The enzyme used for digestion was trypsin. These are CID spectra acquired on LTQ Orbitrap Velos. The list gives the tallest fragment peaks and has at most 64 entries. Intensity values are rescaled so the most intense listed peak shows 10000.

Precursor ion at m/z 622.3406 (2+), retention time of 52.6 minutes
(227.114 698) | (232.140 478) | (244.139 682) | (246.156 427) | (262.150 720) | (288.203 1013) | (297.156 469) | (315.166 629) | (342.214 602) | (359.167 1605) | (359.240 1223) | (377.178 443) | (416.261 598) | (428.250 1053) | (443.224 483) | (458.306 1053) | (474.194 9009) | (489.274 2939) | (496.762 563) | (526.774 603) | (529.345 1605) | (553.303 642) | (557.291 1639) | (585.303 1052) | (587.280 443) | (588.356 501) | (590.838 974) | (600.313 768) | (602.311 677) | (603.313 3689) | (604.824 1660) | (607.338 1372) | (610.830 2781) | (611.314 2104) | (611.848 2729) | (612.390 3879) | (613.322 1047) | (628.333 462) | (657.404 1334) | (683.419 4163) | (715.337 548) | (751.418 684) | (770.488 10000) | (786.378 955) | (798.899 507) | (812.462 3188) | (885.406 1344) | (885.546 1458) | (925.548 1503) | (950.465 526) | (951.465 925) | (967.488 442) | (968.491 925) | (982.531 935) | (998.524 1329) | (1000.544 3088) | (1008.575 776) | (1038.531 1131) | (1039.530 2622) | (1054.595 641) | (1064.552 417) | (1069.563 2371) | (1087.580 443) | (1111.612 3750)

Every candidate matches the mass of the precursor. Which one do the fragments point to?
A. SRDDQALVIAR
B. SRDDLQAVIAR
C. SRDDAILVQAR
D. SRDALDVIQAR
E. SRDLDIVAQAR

SRDDLQAVIAR, option B.

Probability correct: 0.99
Identified fragments: b2-NH3 at 227.114 | b2 at 244.139 | y2 at 246.156 | y3-NH3 at 342.214 | b3 at 359.167 | y3 at 359.240 | b8^2 at 443.224 | y4 at 458.306 | b4 at 474.194 | b10-NH3^2 at 526.774 | y5 at 529.345 | b5 at 587.280 | y6 at 657.404 | b6 at 715.337 | y7 at 770.488 | b7 at 786.378 | y9-H2O at 982.531 | b9 at 998.524 | y9 at 1000.544 | b10 at 1069.563